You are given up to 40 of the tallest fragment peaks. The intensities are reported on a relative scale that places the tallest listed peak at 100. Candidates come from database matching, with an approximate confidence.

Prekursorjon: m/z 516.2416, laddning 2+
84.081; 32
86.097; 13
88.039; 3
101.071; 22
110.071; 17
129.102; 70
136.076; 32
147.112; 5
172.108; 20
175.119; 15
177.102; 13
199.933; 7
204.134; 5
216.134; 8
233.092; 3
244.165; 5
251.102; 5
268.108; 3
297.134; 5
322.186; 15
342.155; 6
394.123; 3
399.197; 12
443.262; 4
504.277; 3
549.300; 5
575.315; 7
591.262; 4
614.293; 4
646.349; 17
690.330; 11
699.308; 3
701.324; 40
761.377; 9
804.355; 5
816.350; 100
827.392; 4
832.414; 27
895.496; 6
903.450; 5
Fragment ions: y6 at 816.350; y5 at 701.324; imm Y at 136.076; imm K-NH3 at 84.081; y2 at 322.186; y1 at 175.119; b2 at 216.134; y4 at 614.293; imm D at 88.039
Top hit: SKDSYEFR
Match confidence: firm
Alternative assignments: -
Theoretical neutral mass: 1030.4720 Da
Share of listed intensity explained: 43%
Bond coverage: 5 of 7
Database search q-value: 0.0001
Protein: Large ribosomal subunit protein eL22 (G4LV42)
Taxon: Schistosoma mansoni
Order not fixed by the main ion series: S1-K2, Y5-E6

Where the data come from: The sample derives from Schistosoma mansoni. Sample conditions: material: esophageal fragment of adult worm; time: adult, 45 days after mouse infection. Cleavage enzyme: trypsin. The spectra were recorded on Q Exactive HF.